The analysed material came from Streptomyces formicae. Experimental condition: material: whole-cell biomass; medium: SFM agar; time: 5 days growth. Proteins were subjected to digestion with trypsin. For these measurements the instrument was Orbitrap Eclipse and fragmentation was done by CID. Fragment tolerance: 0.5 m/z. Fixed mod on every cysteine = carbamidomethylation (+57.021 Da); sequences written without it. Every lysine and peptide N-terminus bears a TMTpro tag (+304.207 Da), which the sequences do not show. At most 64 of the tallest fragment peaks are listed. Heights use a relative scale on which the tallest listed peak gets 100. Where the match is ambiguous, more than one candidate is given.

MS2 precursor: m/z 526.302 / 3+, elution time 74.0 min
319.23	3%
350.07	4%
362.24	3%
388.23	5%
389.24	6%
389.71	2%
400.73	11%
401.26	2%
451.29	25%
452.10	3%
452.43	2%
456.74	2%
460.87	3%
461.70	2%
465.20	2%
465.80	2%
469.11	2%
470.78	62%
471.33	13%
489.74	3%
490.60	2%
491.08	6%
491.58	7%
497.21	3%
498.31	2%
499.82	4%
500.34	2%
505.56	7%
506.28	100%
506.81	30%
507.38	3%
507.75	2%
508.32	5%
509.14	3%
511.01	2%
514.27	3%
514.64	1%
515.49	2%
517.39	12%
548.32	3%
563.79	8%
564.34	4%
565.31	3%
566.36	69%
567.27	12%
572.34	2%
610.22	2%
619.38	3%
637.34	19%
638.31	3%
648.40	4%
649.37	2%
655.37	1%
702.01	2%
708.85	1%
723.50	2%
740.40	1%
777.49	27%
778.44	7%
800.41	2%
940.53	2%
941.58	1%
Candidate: LVMEYADK 0.99
Mods: only the fixed ones | Formula: C59[13C]14H119N11[15N]4O20S | Monoisotopic mass: 1575.8828 Da | Explained intensity: 72% | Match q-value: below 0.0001 | Source protein: 2-isopropylmalate synthase (leuA, A0ABY3WQZ7) | Residues: 178-185 | Species: Streptomyces formicae | Observed mass: 1575.884 Da | Order not fixed by the main ion series: L1-V2
Identified fragments: b6++ (506.28); y2 (566.36); b5++ (470.78); b4 (777.49); y1 (451.29); y3 (637.34); b2 (517.39); y2 13C (567.27); y4++ (400.73); b7++ (563.79); b4 13C (778.44); b4++ (389.24); b3 (648.40); y2-H2O (548.32); y3 13C (638.31); y3++ (319.23); y3-H2O (619.38); y1 13C (452.10); b5 (940.53); b3 13C (649.37); y4 (800.41); b5 13C (941.58)